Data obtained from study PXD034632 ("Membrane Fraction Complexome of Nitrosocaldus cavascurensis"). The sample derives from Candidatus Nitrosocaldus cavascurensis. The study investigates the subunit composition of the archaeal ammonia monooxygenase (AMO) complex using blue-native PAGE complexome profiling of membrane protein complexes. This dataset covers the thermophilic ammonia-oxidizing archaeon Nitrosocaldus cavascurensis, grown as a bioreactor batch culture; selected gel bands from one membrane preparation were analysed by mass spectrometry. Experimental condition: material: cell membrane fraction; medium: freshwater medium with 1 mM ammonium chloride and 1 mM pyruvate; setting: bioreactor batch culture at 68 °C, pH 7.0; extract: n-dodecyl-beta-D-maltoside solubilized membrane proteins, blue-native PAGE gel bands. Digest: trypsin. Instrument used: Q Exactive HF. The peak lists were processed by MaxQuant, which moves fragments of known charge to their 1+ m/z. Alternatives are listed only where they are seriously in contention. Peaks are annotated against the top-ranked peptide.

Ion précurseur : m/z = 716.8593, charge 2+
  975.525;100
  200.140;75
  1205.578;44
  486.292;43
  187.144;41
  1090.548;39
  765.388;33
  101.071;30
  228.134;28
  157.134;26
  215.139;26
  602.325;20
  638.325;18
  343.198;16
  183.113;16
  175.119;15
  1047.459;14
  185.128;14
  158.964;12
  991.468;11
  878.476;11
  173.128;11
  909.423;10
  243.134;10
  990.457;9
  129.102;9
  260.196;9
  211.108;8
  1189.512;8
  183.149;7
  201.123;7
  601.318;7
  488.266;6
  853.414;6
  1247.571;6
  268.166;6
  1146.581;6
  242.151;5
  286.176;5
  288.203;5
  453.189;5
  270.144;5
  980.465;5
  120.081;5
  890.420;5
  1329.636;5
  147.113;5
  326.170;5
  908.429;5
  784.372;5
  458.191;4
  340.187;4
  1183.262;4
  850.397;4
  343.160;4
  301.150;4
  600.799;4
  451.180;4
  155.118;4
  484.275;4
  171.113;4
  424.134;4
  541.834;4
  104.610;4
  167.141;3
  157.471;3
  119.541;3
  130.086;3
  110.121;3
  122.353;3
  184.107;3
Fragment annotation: 175.119: y1+ +R | 288.203: y2+ +L | 602.325: y5+ +ANE | 765.388: y6+ +Y | 878.476: y7+ +L | 975.525: y8+ +P | 488.266: y8++ | 1090.548: y9+ +D | 1205.578: y10+ +D | 228.134: b2+ +NL | 343.160: b3+ +D | 458.191: b4+ +D | 211.108: b2-NH3+ | 200.140: a2+ | 215.139: int. EL-CO | 243.134: int. EL | 326.170: int. DPL
Likeliest peptide: NLDDPLYANELR [secure]
Elemental formula: C62H97N17O22; Share of listed intensity explained: 48%; Cleavages seen: 8 of 11; Species: Candidatus Nitrosocaldus; Cleavage: one end was not made by the enzyme